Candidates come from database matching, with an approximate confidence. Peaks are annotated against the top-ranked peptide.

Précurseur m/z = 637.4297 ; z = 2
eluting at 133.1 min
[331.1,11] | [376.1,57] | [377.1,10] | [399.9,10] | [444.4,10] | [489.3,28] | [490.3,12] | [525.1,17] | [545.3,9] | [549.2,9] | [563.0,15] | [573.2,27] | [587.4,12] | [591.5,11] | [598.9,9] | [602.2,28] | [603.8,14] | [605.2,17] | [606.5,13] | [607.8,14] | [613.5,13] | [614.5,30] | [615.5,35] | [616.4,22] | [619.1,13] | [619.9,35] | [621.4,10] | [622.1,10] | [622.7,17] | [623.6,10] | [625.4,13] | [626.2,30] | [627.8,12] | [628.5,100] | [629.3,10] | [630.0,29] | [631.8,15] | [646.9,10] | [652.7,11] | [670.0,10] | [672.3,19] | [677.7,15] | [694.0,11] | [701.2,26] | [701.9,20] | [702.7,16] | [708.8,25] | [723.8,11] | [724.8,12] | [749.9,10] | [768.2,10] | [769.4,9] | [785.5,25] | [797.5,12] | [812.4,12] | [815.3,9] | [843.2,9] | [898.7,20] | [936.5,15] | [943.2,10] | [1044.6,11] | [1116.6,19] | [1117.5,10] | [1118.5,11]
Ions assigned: 628.5: p-H2O^2, 376.1: y1, 489.3: y2, 602.2: y3, 573.2: b3, 785.5: b5, 672.3: b4, 490.3: y2 iso1, 331.1: b1, 444.4: b2, 377.1: y1 iso1, 545.3: a3
Best match: [TMT6plex]-TLEVLLK[TMT6plex] - almost certain
Modifications: a TMT 6/10/11-plex tag on the N-terminus and a TMT 6/10/11-plex tag on K7 | Calculated mass: 1272.8423 Da | Mass error: +2.0 ppm | Share of listed intensity explained: 30% | Backbone bonds with an ion: 6 of 6 | Measured neutral mass: 1272.845 Da

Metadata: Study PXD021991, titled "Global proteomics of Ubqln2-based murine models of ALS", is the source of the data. Organisms in this study: Homo sapiens and Mus musculus. Sample details: material: hippocampus; tmt channels: Ubqln2 knockout and wild type littermates mixed; method: TMT10-plex SPS-MS3, Orbitrap Fusion; fraction: 5. Digestion was done with trypsin. Fragmentation: CID. Low-resolution MS/MS; allow 0.5 m/z on fragment masses.